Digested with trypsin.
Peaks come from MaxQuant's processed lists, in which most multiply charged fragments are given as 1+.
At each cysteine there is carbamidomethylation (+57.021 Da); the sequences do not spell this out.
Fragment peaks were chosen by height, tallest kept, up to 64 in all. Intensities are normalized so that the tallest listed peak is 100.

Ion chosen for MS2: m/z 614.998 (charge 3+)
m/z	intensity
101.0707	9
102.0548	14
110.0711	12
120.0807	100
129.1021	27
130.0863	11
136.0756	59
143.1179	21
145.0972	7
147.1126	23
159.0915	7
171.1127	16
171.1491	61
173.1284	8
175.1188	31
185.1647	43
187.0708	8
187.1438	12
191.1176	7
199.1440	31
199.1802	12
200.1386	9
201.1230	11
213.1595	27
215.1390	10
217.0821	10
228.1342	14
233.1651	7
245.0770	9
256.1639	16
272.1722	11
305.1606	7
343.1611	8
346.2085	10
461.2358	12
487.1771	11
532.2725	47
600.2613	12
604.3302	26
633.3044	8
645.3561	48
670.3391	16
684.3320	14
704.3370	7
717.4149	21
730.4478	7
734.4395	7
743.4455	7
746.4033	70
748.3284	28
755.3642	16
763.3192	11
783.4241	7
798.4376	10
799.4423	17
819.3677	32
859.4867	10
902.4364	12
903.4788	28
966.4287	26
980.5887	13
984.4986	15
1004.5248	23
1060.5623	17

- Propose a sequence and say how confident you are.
  VVGLGDEISNLTLADAQK, probability 99%

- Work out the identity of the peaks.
  m/z 147.1126: y1+
m/z 346.2085: y3+
m/z 461.2358: y4+
m/z 532.2725: y5+
m/z 645.3561: y6+
m/z 746.4033: y7+
m/z 859.4867: y8+
m/z 1060.5623: y10+
m/z 199.1440: b2+
m/z 256.1639: b3+
m/z 670.3391: b7+
m/z 783.4241: b8+
m/z 984.4986: b10+
m/z 129.1021: y1-H2O+
m/z 130.0863: y1-NH3+
m/z 171.1491: a2+
m/z 228.1342: internal GLG
m/z 343.1611: internal GLGD
m/z 101.0707: Q immonium
m/z 102.0548: E immonium

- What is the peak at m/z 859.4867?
  Ion y8+ is the peak at m/z 859.4867: the last 8 residues (LTLADAQK), charge 1+.